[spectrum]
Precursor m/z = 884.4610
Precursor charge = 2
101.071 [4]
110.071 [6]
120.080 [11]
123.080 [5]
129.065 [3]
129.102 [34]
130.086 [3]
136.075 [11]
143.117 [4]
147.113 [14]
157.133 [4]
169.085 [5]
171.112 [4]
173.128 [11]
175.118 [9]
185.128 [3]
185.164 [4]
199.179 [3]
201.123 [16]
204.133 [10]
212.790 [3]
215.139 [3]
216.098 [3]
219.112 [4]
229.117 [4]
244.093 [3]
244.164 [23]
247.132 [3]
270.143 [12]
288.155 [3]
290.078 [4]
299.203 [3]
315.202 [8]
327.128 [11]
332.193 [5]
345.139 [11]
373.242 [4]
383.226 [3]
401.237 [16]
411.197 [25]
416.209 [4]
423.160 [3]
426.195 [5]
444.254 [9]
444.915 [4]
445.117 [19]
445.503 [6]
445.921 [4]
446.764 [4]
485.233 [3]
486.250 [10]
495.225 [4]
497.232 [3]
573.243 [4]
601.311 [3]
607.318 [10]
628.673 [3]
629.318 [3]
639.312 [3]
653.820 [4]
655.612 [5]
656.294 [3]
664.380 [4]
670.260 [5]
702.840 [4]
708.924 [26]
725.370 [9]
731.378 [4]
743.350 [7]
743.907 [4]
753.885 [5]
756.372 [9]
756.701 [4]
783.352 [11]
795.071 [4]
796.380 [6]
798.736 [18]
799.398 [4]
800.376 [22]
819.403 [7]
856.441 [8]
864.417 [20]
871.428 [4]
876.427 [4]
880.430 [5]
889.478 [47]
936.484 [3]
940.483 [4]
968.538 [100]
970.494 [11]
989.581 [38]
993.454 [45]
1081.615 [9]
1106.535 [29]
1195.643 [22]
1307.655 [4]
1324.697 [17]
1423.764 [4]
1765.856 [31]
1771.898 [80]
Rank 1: AGSEVENLPVENTLAPK
Conf.: secure
PTMs: none; Theoretical neutral mass: 1766.9050 Da; Precursor error: +1.4 ppm; Intensity explained: 28%; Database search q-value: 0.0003; Source protein: Trimethylguanosine synthase (Tgs1, Q923W1); Taxon: Mus musculus; Precursor neutral mass: 1766.907 Da
Peak labels: 147.113: y1, 244.164: y2, 315.202: y3, 968.538: y9, 1081.615: y10, 1324.697: y12, 1423.764: y13, 129.065: b2, 216.098: b3, 345.139: b4, 573.243: b6, 800.376: b8, 129.102: y1-H2O, 130.086: y1-NH3, 327.128: b4-H2O, 426.195: b5-H2O, 670.260: b7-NH3, 783.352: b8-NH3, 101.071: a2, 383.226: int(TLAP)

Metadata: The study's record names Homo sapiens and Mus musculus. Recorded for this sample: method: HCD, Orbitrap MS/MS peak list (MaxQuant). Proteolysis: trypsin. Peaks come from MaxQuant's processed lists, in which most multiply charged fragments are given as 1+.